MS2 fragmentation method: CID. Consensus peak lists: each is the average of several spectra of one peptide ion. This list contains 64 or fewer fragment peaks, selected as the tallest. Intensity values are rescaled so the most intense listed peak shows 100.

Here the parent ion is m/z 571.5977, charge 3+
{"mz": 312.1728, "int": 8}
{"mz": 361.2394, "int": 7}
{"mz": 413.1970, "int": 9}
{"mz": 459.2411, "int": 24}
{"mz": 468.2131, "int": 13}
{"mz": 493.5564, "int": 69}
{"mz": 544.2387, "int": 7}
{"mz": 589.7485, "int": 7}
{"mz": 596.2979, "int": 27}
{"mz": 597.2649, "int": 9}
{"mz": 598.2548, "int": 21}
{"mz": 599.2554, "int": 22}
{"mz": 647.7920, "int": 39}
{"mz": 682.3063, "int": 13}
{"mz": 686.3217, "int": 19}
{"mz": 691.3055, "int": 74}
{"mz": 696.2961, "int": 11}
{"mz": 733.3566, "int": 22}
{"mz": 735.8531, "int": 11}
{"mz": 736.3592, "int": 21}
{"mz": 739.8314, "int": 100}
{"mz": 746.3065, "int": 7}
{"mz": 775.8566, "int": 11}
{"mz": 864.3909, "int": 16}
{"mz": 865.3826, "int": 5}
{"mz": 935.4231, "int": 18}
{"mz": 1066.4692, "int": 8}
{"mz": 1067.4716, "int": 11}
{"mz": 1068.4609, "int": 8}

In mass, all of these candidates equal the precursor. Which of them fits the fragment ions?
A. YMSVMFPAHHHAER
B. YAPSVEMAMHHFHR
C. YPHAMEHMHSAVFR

It's B: YAPSVEMAMHHFHR.

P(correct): 0.99
Marked peaks:
312.17,y2
413.20,PSVE internal
459.24,y3
468.21,y7++
493.56,y12+++
544.24,PSVEM internal
589.75,y9-NH3++
596.30,y4
598.25,y9++
647.79,y10++
682.31,y11-H2O++
691.31,y11++
733.36,y5
739.83,y12++
864.39,y6
865.38,y6 13C
935.42,y7
1066.47,y8
1067.47,y8 13C
1068.46,y8 13C2